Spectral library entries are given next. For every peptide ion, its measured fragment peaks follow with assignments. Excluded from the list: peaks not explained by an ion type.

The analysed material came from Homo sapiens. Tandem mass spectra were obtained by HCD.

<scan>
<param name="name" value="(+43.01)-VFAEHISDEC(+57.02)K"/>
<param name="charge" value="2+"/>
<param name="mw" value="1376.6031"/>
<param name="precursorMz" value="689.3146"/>
<mz_array>102.055 110.072 115.087 120.081 129.102 130.087 133.043 143.082 147.113 191.118 201.087 219.113 223.156 249.099 251.151 267.109 289.133 290.118 290.150 307.144 338.146 348.156 361.188 380.194 418.176 436.187 451.230 453.210 485.215 490.230 551.214 627.290 638.247 751.331 888.391 1017.432 1088.468</mz_array>
<intensity_array>0.07 0.54 0.50 1.00 0.40 0.26 0.21 0.35 0.36 0.11 0.06 0.13 0.15 0.12 0.17 0.18 0.11 0.07 0.50 0.61 0.26 0.09 0.16 0.07 0.20 0.15 0.08 0.13 0.13 0.06 0.11 0.12 0.62 0.38 0.28 0.11 0.13</intensity_array>
<annotation>"imm E" "imm H" "a1" "imm F" "y1-H2O" "y1-NH3" "imm C(cam)" "b1" "y1" "internal FA-CO" "internal AE" "internal FA" "internal HI-CO" "internal EH-H2O" "internal HI" "internal EH" "y2-H2O" "y2-NH3" "b2" "y2" "internal AEH" "internal FAE" "b3" "internal EHI" "y3-H2O" "y3" "internal AEHI" "internal HISD" "internal FAEH" "b4" "y4" "b5" "y5" "y6" "y7" "y8" "y9"</annotation>
</scan>
Assignment confidence: 99%